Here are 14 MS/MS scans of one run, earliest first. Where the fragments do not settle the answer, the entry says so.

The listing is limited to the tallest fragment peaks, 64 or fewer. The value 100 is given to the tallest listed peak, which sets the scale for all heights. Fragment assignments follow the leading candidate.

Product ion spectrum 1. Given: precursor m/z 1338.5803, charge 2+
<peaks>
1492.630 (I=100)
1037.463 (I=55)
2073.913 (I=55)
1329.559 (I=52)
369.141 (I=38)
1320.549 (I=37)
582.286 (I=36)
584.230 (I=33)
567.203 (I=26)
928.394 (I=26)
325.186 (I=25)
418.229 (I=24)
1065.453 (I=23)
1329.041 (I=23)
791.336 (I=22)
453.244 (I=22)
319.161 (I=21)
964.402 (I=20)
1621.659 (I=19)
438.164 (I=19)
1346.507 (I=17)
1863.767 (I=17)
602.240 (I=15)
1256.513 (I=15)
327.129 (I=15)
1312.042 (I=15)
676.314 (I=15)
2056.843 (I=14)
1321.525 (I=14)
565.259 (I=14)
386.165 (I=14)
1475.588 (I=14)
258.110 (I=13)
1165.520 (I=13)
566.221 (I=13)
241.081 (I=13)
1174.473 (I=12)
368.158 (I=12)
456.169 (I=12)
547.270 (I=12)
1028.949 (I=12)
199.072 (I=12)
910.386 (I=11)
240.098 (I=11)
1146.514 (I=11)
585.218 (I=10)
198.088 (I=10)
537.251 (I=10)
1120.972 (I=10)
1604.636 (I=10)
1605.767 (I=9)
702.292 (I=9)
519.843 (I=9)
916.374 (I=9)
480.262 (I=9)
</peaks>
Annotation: 240.098 (b2-18) | 241.081 (b2-17) | 258.110 (b2) | 319.161 (y3) | 325.186 (int PLN) | 368.158 (b3-18) | 369.141 (b3-17) | 386.165 (b3) | 418.229 (y4) | 453.244 (int PLNQ) | 456.169 (b4-17) | 547.270 (y5) | 582.286 (int PLNQE) | 584.230 (b5-18) | 585.218 (b5-17) | 602.240 (b5) | 676.314 (y6) | 702.292 (int PSNEHH) | 791.336 (y7) | 910.386 (y8-18) | 928.394 (y8) | 1028.949 (y18-17(2+)) | 1037.463 (y18(2+)) | 1065.453 (y9) | 1165.520 (b10-18) | 1256.513 (b22-17(2+)) | 1329.559 (prec-17(2+)) | 1475.588 (y13-17) | 1492.630 (y13) | 1604.636 (y14-17) | 1621.659 (y14) | 1863.767 (y16) | 2073.913 (y18)
Possible sequences: {"QEQSEPLNQEPSNEHHDEEVGDK with an M+1 precursor": "near certain"}
PTMs: none
Explained intensity: 70%
Protein: Large neutral amino acids transporter small subunit 1 (aat-3, A0A0K3AVL7)
Location: 40-62

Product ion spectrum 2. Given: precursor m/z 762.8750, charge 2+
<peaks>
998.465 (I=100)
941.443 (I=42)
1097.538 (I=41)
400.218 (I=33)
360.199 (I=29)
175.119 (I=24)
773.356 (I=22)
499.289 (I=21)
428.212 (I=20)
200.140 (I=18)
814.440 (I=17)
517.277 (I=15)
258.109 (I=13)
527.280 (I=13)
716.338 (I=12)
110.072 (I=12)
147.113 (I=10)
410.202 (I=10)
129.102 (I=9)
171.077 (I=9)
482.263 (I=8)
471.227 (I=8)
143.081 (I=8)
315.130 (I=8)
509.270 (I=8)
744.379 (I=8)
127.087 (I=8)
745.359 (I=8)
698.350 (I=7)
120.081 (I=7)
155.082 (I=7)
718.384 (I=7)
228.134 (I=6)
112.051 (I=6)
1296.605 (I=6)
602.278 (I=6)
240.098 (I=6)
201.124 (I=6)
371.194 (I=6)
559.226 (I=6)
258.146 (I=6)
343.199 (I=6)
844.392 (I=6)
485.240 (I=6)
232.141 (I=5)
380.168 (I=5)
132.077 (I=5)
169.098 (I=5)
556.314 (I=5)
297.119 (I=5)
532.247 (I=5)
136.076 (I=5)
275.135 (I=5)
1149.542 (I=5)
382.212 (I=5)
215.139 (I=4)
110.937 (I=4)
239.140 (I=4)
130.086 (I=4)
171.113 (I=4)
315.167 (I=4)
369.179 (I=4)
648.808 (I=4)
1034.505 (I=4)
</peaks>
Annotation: 127.087 (int GP-28) | 143.081 (a2) | 155.082 (int GP) | 169.098 (int PA) | 171.077 (b2) | 171.113 (int GL) | 175.119 (y1) | 232.141 (y2) | 240.098 (b3-18) | 258.109 (b3) | 258.146 (int SGL) | 297.119 (b4-18) | 315.130 (b4) | 360.199 (y3) | 371.194 (int P[Oxidation]SGL) | 400.218 (a5) | 410.202 (b5-18) | 428.212 (b5) | 471.227 (y10(2+)) | 499.289 (a6) | 509.270 (b6-18) | 527.280 (b6) | 532.247 (y5) | 716.338 (y7) | 773.356 (y8) | 844.392 (y9) | 941.443 (y10) | 998.465 (y11) | 1097.538 (y12)
Possible sequences: {"GP[Oxidation]SGLVGPAGP[Oxidation]AGDQGR": "likely"}

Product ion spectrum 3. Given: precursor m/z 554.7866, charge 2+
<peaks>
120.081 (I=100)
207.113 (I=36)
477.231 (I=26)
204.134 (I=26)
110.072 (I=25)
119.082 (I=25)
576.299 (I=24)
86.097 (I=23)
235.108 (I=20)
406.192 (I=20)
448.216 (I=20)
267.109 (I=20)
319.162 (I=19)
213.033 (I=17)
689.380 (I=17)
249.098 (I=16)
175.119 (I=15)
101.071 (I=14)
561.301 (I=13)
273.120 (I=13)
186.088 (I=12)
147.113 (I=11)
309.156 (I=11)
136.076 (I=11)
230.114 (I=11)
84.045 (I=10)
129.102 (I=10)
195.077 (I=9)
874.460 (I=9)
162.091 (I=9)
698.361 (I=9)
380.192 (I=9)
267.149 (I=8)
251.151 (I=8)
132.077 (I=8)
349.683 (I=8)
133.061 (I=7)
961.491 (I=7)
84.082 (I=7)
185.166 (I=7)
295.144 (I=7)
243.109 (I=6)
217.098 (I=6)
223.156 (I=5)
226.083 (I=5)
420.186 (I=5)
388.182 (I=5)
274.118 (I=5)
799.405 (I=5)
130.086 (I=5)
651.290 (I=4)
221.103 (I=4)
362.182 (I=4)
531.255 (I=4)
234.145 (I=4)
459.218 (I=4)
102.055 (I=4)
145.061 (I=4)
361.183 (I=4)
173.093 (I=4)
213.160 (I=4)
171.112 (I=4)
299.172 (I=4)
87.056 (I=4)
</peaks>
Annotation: 84.045 (immonium Q-17) | 84.082 (immonium K-17) | 86.097 (immonium L/I) | 101.071 (immonium Q) | 120.081 (immonium F) | 129.102 (y1-18) | 130.086 (y1-17) | 145.061 (int SG) | 147.113 (y1) | 171.112 (int VA) | 185.166 (int IV-28) | 186.088 (int GQ) | 204.134 (y2) | 207.113 (a2) | 213.160 (int IV) | 217.098 (b2-18) | 230.114 (y5-18(2+)) | 235.108 (b2) | 273.120 (int SGQ) | 274.118 (b3-18) | 299.172 (int GQI) | 319.162 (y3) | 388.182 (y4-18) | 406.192 (y4) | 420.186 (b4) | 459.218 (y5-18) | 477.231 (y5) | 576.299 (y6) | 689.380 (y7) | 874.460 (y9) | 961.491 (y10)
Possible sequences: {"FSGQIVASN[Deamidated]GK": "near certain"}
PTMs: deamidation on N9
Explained intensity: 60%
Protein: Secreted protein (CELE_ZK856.7, Q23642)
Location: 31-41

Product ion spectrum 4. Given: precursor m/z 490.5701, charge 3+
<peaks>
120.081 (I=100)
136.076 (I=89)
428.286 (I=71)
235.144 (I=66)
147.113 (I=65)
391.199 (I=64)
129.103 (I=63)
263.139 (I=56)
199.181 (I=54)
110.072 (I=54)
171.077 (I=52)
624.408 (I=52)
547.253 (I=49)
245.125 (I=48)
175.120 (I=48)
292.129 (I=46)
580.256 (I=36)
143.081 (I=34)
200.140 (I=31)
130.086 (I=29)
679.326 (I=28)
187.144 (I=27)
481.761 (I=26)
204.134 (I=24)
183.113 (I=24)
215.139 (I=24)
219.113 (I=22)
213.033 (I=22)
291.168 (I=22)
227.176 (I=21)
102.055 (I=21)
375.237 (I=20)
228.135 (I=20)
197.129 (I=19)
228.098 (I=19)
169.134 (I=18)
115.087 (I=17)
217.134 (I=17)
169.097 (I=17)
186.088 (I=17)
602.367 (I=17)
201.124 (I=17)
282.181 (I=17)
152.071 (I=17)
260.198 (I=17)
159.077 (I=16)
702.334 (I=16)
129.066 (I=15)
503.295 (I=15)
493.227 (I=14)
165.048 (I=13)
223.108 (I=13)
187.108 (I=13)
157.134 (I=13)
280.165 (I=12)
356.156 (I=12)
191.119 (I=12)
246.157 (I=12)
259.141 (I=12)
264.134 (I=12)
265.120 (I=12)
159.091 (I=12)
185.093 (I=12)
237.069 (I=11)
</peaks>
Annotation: 120.081 (immonium F) | 129.103 (y1-18) | 130.086 (y1-17) | 147.113 (y1) | 187.108 (y2-17) | 204.134 (y2) | 291.168 (y3) | 493.227 (y5) | 547.253 (b4) | 580.256 (y6) | 679.326 (y7)
Possible sequences: {"M[Oxidation]K[Carboxymethyl]VNPFVSSDSGK": "likely"}

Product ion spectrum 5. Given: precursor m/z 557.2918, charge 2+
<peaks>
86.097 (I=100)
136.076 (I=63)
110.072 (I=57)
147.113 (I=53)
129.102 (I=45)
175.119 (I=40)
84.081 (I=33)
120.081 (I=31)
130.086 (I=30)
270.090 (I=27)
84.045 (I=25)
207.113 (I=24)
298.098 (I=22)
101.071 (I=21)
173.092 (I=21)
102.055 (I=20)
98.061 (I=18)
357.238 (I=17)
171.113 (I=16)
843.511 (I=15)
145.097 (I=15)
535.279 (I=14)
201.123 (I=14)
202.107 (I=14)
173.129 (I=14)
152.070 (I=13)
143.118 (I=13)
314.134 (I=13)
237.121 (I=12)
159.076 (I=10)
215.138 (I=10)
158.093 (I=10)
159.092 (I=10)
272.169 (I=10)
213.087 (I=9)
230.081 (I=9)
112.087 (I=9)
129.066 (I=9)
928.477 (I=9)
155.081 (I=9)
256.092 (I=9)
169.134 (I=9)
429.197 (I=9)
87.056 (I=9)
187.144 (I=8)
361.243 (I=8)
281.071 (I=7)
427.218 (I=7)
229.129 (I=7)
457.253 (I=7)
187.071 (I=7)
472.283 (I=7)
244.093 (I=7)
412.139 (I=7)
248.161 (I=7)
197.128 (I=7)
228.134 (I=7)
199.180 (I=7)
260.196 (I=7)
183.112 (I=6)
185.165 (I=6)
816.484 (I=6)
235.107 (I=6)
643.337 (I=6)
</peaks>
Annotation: 84.081 (immonium K-17) | 86.097 (immonium L/I) | 87.056 (immonium N) | 110.072 (immonium H) | 129.102 (y1-18) | 130.086 (y1-17) | 147.113 (y1) | 260.196 (y2) | 298.098 (b2) | 361.243 (y3) | 412.139 (b3) | 816.484 (y7)
Possible sequences: {"C[Carbamidomethyl]HNLIDTLK": "near certain"}
PTMs: carbamidomethylation on C1
Explained intensity: 35%
Protein: MICOS complex subunit MIC60-1 (immt-1, Q22505)
Location: 492-500
Cleavage: one end was not made by the enzyme

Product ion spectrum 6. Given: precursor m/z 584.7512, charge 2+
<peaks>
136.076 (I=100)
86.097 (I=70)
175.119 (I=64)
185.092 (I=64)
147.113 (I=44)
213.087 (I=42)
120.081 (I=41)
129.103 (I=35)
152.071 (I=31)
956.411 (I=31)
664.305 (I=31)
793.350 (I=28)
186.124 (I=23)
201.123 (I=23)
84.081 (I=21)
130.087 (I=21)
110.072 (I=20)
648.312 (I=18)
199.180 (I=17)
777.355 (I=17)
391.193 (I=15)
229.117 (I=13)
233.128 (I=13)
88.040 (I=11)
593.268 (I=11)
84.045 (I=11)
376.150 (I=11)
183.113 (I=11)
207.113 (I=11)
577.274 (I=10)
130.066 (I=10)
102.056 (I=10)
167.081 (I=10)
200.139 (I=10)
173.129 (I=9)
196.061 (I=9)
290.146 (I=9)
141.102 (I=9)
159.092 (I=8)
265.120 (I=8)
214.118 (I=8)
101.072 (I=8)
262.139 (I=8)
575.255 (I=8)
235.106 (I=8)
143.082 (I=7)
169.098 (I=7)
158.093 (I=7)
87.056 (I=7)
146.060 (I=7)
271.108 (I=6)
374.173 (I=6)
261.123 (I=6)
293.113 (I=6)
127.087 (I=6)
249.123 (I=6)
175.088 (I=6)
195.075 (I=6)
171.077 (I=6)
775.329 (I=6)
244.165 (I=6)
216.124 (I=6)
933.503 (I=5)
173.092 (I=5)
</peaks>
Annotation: 84.045 (immonium E-18) | 88.040 (a1) | 102.056 (immonium E) | 136.076 (immonium Y) | 158.093 (y1-17) | 159.092 (immonium W) | 175.119 (y1) | 185.092 (a2) | 195.075 (b2-18) | 213.087 (b2) | 233.128 (int PY-28) | 261.123 (int PY) | 265.120 (int YE-28) | 290.146 (y2) | 293.113 (int YE) | 376.150 (b3) | 391.193 (y3) | 575.255 (y4-18) | 593.268 (y4) | 664.305 (y5) | 793.350 (y6) | 956.411 (y7)
Possible sequences: {"DPYEAW[Oxidation]TDR": "likely"}

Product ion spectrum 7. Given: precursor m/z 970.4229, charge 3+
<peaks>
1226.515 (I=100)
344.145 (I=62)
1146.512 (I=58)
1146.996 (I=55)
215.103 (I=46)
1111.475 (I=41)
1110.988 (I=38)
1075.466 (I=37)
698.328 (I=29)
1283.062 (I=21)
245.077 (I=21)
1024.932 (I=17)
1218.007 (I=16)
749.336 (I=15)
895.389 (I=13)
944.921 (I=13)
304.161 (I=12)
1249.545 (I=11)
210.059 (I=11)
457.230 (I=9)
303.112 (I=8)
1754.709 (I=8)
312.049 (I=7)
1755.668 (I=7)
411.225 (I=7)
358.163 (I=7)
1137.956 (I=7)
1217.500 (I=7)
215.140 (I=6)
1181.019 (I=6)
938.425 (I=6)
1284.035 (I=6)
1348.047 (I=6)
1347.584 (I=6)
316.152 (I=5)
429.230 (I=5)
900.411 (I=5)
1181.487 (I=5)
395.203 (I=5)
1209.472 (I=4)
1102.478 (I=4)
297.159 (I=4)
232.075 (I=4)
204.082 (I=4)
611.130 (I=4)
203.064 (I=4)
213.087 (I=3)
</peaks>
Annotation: 204.082 (int C[Carbamidomethyl]A-28) | 215.103 (b2) | 232.075 (int C[Carbamidomethyl]A) | 245.077 (int DE) | 303.112 (int C[Carbamidomethyl]AA) | 304.161 (y2) | 316.152 (a3) | 344.145 (b3) | 358.163 (int DEI) | 457.230 (b4) | 698.328 (y5) | 749.336 (y12(2+)) | 895.389 (y14(2+)) | 944.921 (y15(2+)) | 1024.932 (y16(2+)) | 1075.466 (y17(2+)) | 1102.478 (y18-17(2+)) | 1110.988 (y18(2+)) | 1146.512 (y19(2+)) | 1217.500 (y20-18(2+)) | 1218.007 (y20-17(2+)) | 1226.515 (y20(2+)) | 1283.062 (y21(2+)) | 1347.584 (y22(2+))
Possible sequences: {"VDEIC[Carbamidomethyl]AATC[Carbamidomethyl]VYEGNREEVDQHEER with an M+1 precursor": "near certain"}
PTMs: carbamidomethylation on C5 and carbamidomethylation on C9
Explained intensity: 71%
Protein: Alkyldihydroxyacetonephosphate synthase (ads-1, O45218)
Location: 389-412

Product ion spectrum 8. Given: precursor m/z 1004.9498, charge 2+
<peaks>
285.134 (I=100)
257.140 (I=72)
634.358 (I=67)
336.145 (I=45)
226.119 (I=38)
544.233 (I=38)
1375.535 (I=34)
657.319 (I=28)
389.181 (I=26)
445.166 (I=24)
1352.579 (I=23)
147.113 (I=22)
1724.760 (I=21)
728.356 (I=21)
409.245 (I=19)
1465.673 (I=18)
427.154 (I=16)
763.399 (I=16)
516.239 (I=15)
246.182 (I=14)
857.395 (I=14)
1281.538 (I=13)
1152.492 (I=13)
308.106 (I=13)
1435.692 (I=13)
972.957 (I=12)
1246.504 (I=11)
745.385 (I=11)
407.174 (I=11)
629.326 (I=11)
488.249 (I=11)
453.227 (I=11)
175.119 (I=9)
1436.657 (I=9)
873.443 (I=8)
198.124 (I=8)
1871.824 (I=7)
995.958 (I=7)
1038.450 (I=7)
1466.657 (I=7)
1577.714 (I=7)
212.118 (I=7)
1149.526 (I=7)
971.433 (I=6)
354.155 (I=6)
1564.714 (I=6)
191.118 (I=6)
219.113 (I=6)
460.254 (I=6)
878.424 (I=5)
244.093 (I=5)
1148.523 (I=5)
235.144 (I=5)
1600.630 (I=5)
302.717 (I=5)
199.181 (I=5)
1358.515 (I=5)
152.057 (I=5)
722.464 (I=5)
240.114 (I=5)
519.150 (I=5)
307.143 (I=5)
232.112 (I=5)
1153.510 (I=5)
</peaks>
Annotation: 147.113 (y1) | 198.124 (int PQ-28) | 226.119 (int PQ) | 244.093 (int EN) | 246.182 (y2) | 257.140 (a2) | 285.134 (b2) | 308.106 (int FC[Carbamidomethyl]) | 389.181 (int PQY) | 407.174 (int FC[Carbamidomethyl]V) | 409.245 (y3) | 427.154 (b3-18) | 445.166 (b3) | 488.249 (int PQYV) | 516.239 (a4) | 519.150 (int ENC[Carbamidomethyl]D) | 544.233 (b4) | 629.326 (a5) | 634.358 (y5) | 657.319 (b5) | 728.356 (b6) | 745.385 (y6-18) | 763.399 (y6) | 857.395 (b7) | 878.424 (y7) | 971.433 (b8) | 995.958 (prec-18(2+)) | 1038.450 (y8) | 1152.492 (y9) | 1246.504 (b10) | 1281.538 (y10) | 1352.579 (y11) | 1358.515 (b11-17) | 1375.535 (b11) | 1465.673 (y12) | 1564.714 (y13) | 1600.630 (b13) | 1724.760 (y14) | 1871.824 (y15)
Possible sequences: {"HFC[Carbamidomethyl]VLAENC[Carbamidomethyl]DEPQYVK": "near certain"}
PTMs: carbamidomethylation on C3 and carbamidomethylation on C9
Explained intensity: 79%
Protein: Small ribosomal subunit protein eS12 (rps-12, P49196)
Location: 56-71
Cleavage: one end was not made by the enzyme

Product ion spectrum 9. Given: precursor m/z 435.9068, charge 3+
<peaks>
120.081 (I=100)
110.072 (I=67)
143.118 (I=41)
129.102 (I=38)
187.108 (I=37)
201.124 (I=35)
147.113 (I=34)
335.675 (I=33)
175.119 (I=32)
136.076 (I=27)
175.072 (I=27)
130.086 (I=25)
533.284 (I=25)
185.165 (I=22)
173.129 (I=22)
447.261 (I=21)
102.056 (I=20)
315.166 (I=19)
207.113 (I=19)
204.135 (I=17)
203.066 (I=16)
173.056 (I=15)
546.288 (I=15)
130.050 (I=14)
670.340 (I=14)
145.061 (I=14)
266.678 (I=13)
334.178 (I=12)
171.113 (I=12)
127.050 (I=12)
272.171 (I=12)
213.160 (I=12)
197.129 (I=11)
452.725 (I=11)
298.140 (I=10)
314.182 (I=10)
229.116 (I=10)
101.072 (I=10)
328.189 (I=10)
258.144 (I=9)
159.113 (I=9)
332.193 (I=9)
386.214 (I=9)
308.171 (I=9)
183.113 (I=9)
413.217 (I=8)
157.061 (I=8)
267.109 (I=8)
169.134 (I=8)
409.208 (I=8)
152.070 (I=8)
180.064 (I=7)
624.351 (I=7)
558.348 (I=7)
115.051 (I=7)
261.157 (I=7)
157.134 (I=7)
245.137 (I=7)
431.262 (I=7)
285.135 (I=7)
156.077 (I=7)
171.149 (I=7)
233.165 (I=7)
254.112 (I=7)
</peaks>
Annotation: 101.072 (immonium Q) | 102.056 (immonium E) | 120.081 (immonium F) | 129.102 (y1-18) | 130.086 (y1-17) | 147.113 (y1) | 187.108 (y2-17) | 204.135 (y2) | 314.182 (y3-18) | 315.166 (y3-17) | 332.193 (y3) | 334.178 (b2) | 431.262 (y4) | 447.261 (b3) | 546.288 (y5)
Possible sequences: {"FK[Carboxymethyl]LIAEDVQGK": "likely"}

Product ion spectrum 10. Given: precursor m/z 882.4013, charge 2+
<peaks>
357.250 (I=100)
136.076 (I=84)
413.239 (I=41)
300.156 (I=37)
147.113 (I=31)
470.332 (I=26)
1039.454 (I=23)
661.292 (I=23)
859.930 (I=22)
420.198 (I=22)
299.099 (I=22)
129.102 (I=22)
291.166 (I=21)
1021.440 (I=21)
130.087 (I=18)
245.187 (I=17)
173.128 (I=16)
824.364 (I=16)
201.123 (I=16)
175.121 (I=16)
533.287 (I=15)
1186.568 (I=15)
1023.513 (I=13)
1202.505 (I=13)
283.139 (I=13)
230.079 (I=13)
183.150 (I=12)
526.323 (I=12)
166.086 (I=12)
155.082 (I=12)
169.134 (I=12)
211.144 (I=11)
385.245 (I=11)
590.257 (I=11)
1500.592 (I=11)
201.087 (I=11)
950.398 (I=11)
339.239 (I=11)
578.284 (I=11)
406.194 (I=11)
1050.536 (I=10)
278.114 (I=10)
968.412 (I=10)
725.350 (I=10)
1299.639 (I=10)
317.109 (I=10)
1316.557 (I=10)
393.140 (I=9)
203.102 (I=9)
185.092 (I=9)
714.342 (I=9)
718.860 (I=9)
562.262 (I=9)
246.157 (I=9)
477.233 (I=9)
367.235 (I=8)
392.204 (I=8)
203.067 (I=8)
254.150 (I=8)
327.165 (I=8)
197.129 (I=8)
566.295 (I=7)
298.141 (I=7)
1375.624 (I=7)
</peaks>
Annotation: 136.076 (immonium Y) | 185.092 (b2-18) | 203.102 (b2) | 245.187 (y2) | 299.099 (int NDS-18) | 317.109 (int NDS) | 393.140 (int YND) | 562.262 (a5) | 590.257 (b5) | 661.292 (b6) | 824.364 (b7) | 950.398 (b9-18) | 968.412 (b9) | 1021.440 (b10-18) | 1039.454 (b10) | 1202.505 (b11) | 1316.557 (b12) | 1500.592 (b14-18)
Possible sequences: {"TTSYHAYGSAYNDSLL with an M+1 precursor": "near certain"}
PTMs: none
Explained intensity: 30%
Protein: Intermediate filament protein ifd-2 (ifd-2, Q19782)
Location: 428-443

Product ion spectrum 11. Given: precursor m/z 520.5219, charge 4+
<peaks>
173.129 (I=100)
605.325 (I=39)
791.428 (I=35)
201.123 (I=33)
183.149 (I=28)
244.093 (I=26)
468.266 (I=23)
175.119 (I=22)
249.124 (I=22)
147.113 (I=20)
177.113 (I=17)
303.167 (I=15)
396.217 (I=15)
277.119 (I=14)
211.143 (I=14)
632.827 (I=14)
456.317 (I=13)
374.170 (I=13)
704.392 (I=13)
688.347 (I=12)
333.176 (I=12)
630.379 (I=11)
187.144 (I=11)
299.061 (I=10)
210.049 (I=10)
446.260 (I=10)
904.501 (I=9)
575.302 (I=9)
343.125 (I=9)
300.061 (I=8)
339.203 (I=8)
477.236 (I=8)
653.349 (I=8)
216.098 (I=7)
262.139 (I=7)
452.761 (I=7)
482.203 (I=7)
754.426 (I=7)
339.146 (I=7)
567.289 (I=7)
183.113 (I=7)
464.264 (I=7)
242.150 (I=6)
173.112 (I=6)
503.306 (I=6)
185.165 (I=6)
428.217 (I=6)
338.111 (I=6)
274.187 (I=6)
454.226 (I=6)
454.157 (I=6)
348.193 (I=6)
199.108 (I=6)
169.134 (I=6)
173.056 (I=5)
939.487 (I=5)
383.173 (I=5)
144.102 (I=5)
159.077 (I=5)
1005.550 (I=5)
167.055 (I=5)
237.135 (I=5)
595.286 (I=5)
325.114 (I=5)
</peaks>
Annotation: 173.056 (int DG) | 173.129 (a2) | 175.119 (y1) | 183.113 (b2-18) | 183.149 (int PL-28) | 201.123 (b2) | 211.143 (int PL) | 216.098 (int QD-28) | 237.135 (int VH) | 242.150 (int LQ) | 244.093 (int QD) | 249.124 (int FE-28) | 274.187 (y2) | 277.119 (int FE) | 303.167 (y5(2+)) | 339.203 (int PLQ) | 348.193 (b3) | 374.170 (int FEP) | 396.217 (y7(2+)) | 452.761 (y8(2+)) | 454.226 (int PLQD) | 468.266 (y4) | 477.236 (b4) | 575.302 (y11(2+)) | 605.325 (y5) | 632.827 (y12(2+)) | 688.347 (y13-17(2+)) | 704.392 (y6) | 791.428 (y7) | 904.501 (y8) | 1005.550 (y9)
Possible sequences: {"SIFEPLQDGSTISVHGHVR": "near certain"}
PTMs: none
Explained intensity: 67%
Protein: Galectin (lec-10, G5EBV4)
Location: 14-32
Cleavage: one end was not made by the enzyme

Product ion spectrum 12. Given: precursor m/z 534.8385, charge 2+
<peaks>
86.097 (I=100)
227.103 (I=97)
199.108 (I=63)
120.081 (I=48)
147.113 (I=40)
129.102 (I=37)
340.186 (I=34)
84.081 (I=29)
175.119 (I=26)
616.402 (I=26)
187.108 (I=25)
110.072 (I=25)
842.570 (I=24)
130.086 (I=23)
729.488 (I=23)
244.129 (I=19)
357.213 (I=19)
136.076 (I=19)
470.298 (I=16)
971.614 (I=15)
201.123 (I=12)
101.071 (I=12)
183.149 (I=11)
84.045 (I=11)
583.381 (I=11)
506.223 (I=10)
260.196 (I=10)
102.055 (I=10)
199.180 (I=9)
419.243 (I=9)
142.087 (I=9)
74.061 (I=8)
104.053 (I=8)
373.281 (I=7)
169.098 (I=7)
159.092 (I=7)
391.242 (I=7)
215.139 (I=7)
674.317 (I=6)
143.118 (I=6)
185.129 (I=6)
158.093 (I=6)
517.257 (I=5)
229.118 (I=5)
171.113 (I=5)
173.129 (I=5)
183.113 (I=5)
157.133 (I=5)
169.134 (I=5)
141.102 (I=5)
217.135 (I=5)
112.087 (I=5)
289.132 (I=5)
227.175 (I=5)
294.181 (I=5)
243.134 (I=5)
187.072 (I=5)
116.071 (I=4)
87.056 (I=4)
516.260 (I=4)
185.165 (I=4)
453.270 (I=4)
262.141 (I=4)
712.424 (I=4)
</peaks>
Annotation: 84.045 (immonium E-18) | 84.081 (immonium K-17) | 86.097 (immonium L/I) | 102.055 (immonium E) | 129.102 (y1-18) | 130.086 (y1-17) | 143.118 (int IG-28) | 147.113 (y1) | 171.113 (int IG) | 199.108 (a2) | 199.180 (int II-28) | 215.139 (int EI-28) | 227.103 (b2) | 227.175 (int II) | 243.134 (int EI) | 244.129 (int GK[Carboxymethyl]) | 260.196 (y2) | 340.186 (b3) | 357.213 (int IGK[Carboxymethyl]) | 373.281 (y3) | 453.270 (b4) | 470.298 (int IIGK[Carboxymethyl]) | 616.402 (y5) | 729.488 (y6) | 842.570 (y7) | 971.614 (y8)
Possible sequences: {"PEIIGK[Carboxymethyl]LLK": "likely"}

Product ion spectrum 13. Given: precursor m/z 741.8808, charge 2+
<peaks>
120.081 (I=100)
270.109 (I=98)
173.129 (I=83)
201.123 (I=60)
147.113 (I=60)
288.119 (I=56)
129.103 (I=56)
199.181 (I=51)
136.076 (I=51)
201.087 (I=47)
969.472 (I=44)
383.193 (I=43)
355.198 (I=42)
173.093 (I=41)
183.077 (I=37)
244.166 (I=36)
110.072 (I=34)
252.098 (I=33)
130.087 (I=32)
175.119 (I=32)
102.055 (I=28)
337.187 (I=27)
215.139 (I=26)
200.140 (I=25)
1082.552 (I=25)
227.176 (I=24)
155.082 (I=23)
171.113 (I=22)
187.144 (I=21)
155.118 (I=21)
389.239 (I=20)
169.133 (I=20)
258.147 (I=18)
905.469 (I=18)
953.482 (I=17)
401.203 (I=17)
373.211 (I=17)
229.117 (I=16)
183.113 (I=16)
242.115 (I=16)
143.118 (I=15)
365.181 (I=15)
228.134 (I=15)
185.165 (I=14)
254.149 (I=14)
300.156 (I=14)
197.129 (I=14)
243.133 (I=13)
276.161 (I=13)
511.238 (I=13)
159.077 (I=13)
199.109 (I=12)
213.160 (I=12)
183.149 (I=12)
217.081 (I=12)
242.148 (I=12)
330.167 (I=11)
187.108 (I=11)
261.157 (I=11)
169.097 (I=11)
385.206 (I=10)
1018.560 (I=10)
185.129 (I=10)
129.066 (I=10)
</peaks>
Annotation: 102.055 (a1) | 120.081 (immonium F) | 129.103 (y1-18) | 130.087 (y1-17) | 147.113 (y1) | 173.093 (a2) | 183.077 (b2-18) | 201.087 (b2) | 258.147 (y2-18) | 270.109 (b3-18) | 288.119 (b3) | 373.211 (a4) | 383.193 (y6(2+)) | 389.239 (y3) | 401.203 (b4) | 969.472 (y8) | 1082.552 (y9)
Possible sequences: {"EASIIGFNM[Dioxidation]VLEK": "long shot"}

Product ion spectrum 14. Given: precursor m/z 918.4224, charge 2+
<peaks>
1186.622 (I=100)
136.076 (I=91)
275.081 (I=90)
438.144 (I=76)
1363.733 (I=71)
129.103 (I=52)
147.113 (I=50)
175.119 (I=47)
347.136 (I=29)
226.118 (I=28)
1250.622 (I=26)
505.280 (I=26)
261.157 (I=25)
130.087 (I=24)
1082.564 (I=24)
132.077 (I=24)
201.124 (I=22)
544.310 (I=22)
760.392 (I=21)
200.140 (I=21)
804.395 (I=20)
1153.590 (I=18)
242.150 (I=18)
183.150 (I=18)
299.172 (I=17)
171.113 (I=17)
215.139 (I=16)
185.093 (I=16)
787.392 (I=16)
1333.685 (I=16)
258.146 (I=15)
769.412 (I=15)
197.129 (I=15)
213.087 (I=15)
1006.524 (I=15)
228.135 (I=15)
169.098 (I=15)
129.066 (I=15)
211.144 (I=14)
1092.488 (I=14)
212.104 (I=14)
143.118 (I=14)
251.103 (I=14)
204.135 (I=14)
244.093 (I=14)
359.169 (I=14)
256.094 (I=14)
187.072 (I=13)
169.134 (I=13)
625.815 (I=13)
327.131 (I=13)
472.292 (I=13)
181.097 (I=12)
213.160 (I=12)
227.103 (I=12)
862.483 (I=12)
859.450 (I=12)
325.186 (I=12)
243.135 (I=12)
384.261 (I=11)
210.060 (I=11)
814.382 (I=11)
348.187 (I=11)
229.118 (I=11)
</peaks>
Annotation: 136.076 (immonium Y) | 175.119 (y1) | 275.081 (b2) | 438.144 (b3) | 625.815 (y11(2+)) | 760.392 (y7) | 859.450 (y8) | 1006.524 (y9) | 1186.622 (y11-64) | 1250.622 (y11) | 1333.685 (y12-64)
Possible sequences: {"NC[Carbamidomethyl]YFPM[Oxidation]FVSNAALER with an M+1 precursor": "very likely"}
PTMs: carbamidomethylation on C2 and oxidation on M6
Explained intensity: 34%
Protein: proline--tRNA ligase (pars-1, Q22620)
Location: 150-164

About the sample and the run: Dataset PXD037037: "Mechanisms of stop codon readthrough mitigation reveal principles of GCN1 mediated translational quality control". The study's record names Caenorhabditis elegans and Homo sapiens. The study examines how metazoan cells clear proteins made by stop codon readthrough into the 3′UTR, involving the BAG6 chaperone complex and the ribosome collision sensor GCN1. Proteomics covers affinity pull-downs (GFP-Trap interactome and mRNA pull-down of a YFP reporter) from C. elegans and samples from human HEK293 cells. Peptides were produced with trypsin as the protease. Run on Q Exactive HF, fragmented with HCD.